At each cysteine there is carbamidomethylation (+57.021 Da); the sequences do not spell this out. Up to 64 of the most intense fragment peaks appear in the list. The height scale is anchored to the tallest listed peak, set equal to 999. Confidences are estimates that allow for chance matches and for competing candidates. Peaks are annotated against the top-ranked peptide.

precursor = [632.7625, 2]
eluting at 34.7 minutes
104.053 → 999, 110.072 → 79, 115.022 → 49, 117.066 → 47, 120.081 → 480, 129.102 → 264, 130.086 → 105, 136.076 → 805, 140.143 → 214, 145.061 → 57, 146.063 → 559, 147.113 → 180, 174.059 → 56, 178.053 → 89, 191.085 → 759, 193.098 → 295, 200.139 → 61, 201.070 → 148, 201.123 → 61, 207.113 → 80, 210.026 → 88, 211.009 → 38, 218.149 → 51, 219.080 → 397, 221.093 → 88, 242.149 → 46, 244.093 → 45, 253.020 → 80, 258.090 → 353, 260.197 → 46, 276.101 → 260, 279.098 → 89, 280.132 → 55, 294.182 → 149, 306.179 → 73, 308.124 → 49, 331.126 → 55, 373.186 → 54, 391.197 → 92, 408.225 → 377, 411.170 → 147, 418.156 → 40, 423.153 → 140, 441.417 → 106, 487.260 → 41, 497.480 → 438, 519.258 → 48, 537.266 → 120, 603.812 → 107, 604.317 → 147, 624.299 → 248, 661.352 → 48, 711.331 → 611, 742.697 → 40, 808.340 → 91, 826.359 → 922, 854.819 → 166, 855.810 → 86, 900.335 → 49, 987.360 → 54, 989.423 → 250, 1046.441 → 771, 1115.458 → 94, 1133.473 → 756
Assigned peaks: immonium M = 104.053, internal SG-CO = 117.066, immonium F = 120.081, y1-H2O = 129.102, y1-NH3 = 130.086, immonium Y = 136.076, internal SG = 145.061, y1 = 147.113, a2 = 191.085, internal GY-CO = 193.098, b2-H2O = 201.070, b2 = 219.080, internal GY = 221.093, internal EN = 244.093, b3-H2O = 258.090, b3 = 276.101, internal YD = 279.098, y2 = 294.182, internal SGY = 308.124, internal SEN = 331.126, y3-NH3 = 391.197, y3 = 408.225, internal SSEN = 418.156, internal SGYD = 423.153, y4-H2O = 519.258, y4 = 537.266, y5 = 624.299, y6 = 711.331, y7-H2O = 808.340, y7 = 826.359, y8 = 989.423, y9 = 1046.441, y10-H2O = 1115.458, y10 = 1133.473
Putative IDs:
* MSGYDSSENFK (prob. 99%)
PTMs: none | Theoretical neutral mass: 1263.5078 Da | Matched intensity: 76% | Measured neutral mass: 1263.510 Da | Order taken from the database: none

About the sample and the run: Protease used: trypsin. Measured on Q Exactive (HCD).